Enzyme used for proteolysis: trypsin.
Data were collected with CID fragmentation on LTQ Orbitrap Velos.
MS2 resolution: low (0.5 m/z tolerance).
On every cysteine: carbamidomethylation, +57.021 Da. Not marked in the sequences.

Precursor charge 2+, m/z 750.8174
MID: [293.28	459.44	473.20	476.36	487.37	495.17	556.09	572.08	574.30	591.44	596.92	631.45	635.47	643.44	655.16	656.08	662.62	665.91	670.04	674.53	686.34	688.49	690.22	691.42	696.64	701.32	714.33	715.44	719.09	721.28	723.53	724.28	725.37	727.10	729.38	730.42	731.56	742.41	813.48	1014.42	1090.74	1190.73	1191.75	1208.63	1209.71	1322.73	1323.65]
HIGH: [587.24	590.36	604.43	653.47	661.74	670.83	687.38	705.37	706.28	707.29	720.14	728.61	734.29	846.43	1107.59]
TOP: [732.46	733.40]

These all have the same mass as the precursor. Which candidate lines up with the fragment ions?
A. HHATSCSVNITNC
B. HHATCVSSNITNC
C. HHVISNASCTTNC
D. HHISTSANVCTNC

Final answer: C, HHVISNASCTTNC. Matched b and y ions: 7 for A, 7 for B, 15 for C and 8 for D.

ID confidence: near certain
Assigned peaks: 293.28 [y2], 495.17 [y4], 655.16 [y5], 813.48 [y7], 1014.42 [y9], 487.37 [b4], 574.30 [b5], 846.43 [b8], 1107.59 [b10], 1208.63 [b11], 1322.73 [b12], 661.74 [b12^2], 724.28 [y6-H2O], 1090.74 [b10-NH3], 1190.73 [b11-H2O], 459.44 [a4]